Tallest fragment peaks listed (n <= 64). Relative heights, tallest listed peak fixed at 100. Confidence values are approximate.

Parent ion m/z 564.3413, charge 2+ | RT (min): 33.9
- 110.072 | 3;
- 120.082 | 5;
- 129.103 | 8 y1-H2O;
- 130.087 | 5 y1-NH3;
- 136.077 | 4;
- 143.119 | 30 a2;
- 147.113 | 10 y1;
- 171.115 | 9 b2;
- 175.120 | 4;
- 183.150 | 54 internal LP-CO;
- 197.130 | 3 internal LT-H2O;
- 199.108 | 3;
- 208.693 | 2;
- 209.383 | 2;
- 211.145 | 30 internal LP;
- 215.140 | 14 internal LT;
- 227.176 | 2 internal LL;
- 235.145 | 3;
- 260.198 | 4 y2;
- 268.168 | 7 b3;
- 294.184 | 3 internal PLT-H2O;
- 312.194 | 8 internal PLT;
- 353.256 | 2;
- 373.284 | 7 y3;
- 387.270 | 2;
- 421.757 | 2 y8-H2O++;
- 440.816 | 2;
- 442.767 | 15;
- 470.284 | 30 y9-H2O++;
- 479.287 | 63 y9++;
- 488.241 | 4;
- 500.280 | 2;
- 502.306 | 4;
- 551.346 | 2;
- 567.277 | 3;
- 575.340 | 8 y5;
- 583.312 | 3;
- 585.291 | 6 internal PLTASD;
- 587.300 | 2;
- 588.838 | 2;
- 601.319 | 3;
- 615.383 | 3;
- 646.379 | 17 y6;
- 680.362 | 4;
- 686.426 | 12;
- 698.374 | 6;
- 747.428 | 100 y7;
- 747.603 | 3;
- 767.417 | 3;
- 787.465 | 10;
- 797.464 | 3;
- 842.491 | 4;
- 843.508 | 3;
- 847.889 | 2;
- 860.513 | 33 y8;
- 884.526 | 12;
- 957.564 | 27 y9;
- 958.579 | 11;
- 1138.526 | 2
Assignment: GLPLTASDLLK
Posterior probability: 0.99
Elemental formula: C51H90N12O16; Calculated monoisotopic mass: 1126.6598 Da; Precursor error: +7.3 ppm; Share of listed intensity explained: 76%; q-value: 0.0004; From protein: DUF262 domain-containing protein (SAMN02745219_00395, A0A1M6BD35); Position in protein: 223-233

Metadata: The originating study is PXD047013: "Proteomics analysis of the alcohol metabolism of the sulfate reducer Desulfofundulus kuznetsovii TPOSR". The sample originates from Desulfofundulus sp. TPOSR. The sample: strain: TPOSR (DSM 110707); genome: GCF_011393055.1; material: cells; treatment: lactate (20 mM) as electron donor; time: mid-exponential phase. Protein cleavage by trypsin. Instrument: Orbitrap Exploris 480; fragmentation: HCD.